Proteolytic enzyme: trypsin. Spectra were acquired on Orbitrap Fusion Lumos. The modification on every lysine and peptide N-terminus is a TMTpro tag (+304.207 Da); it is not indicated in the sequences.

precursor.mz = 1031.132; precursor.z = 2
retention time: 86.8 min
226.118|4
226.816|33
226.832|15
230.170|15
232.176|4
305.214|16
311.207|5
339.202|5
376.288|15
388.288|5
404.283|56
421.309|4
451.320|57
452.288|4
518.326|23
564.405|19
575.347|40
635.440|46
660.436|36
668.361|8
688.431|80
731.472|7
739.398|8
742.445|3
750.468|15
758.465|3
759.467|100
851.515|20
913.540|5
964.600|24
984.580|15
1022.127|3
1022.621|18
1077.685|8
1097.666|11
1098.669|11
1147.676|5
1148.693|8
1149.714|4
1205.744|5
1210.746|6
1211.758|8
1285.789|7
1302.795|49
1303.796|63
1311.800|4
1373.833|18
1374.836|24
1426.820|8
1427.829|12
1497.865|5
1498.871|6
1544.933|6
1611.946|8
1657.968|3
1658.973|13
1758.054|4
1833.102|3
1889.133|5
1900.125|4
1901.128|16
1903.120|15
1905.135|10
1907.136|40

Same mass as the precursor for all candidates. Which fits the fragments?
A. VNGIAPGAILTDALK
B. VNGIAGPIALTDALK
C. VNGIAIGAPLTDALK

A
The number of matched b and y ions is 23 for A, 20 for B and 19 for C.

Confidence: confident, 99%
Matched peaks: 226.12 is APG internal | 305.21 is whole tag | 339.20 is GIAP internal | 376.29 is a1 | 404.28 is b1 | 451.32 is y1 | 452.29 is PGAIL internal | 518.33 is b2 | 564.41 is y2 | 575.35 is b3 | 635.44 is y3 | 660.44 is a4 | 688.43 is b4 | 731.47 is a5 | 742.45 is b5-NH3 | 750.47 is y4 | 759.47 is b5 | 851.52 is y5 | 913.54 is b7 | 964.60 is y6 | 984.58 is b8 | 1022.13 is prec-H2O++ | 1022.62 is prec-NH3++ | 1077.69 is y7 | 1097.67 is b9 | 1098.67 is b9 isotope | 1205.74 is y9 | 1210.75 is b10 | 1302.80 is y10 | 1303.80 is y10 isotope | 1311.80 is b11 | 1373.83 is y11 | 1374.84 is y11 isotope | 1426.82 is b12 | 1427.83 is b12 isotope | 1497.87 is b13 | 1498.87 is b13 isotope | 1657.97 is y14